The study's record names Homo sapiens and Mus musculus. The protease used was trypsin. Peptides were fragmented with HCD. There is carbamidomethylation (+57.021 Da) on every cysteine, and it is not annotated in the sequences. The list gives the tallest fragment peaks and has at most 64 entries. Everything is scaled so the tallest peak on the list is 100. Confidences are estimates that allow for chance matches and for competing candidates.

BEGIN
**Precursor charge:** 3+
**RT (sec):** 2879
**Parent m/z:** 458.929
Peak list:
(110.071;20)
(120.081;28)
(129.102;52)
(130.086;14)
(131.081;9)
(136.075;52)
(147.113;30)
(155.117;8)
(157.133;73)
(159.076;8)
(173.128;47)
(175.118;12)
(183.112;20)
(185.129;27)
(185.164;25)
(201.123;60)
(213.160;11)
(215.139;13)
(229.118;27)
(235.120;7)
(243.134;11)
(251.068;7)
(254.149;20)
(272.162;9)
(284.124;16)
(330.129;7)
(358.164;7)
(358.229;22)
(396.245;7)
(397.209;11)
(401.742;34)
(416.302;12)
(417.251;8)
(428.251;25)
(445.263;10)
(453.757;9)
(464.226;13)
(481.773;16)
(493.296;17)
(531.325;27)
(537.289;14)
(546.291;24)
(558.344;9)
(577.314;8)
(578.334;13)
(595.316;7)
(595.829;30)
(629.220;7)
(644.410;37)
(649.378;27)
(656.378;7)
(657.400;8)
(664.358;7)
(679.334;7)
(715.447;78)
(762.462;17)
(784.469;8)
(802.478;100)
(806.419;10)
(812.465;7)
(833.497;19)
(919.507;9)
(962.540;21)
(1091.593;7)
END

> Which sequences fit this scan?
ALVEEALAQRFK - 0.99

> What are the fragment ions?
120.081 [immonium F]; 129.102 [y1-H2O]; 130.086 [y1-NH3]; 147.113 [y1]; 157.133 [a2]; 185.129 [b2]; 330.129 [int EEA]; 417.251 [y7++]; 481.773 [y8++]; 537.289 [y9-H2O++]; 546.291 [y9++]; 578.334 [y4]; 595.829 [y10++]; 649.378 [y5]; 762.462 [y6]; 833.497 [y7]; 962.540 [y8]; 1091.593 [y9]

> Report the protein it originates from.
MYG1 exonuclease (Myg1, Q9JK81, Mus musculus), residues 243 to 254.

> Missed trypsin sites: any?
Count: 1. Location: after R10.

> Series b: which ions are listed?
b2.

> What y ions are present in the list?
y1, y4, y5, y6, y7, y8, y9 and y10.